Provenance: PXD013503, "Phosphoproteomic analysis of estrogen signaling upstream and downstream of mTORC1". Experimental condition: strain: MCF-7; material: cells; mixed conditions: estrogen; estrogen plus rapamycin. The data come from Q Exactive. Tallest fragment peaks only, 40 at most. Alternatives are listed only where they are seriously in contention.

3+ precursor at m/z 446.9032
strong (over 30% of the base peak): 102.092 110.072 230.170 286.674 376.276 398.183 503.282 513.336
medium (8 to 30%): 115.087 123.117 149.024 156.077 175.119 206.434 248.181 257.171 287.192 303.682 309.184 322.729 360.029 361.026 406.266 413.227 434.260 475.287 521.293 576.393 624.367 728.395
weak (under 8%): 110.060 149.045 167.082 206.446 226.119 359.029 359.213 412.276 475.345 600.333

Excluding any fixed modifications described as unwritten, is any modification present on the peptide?
Yes, namely a TMT 6/10/11-plex tag on the N-terminus, phosphorylation on S3 and a TMT 6/10/11-plex tag on K7.

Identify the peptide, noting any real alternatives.
[+229.1629]-GFS[+79.9663]PQHK[+229.1629]
Estimated confidence: 99%
Also possible: nothing close

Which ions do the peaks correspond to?
immonium H = 110.072, internal-PQ = 226.119, tag ion = 230.170, y2^2+ = 257.171, b1 = 287.192, y1 = 376.276, a2 = 406.266, b2 = 434.260, b3-98 = 503.282, y2 = 513.336, b4-98 = 600.333, y3-17 = 624.367, b5-98 = 728.395

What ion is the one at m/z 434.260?
Assignment for m/z 434.260: b2, i.e. the first 2 residues (GF), charge 1+.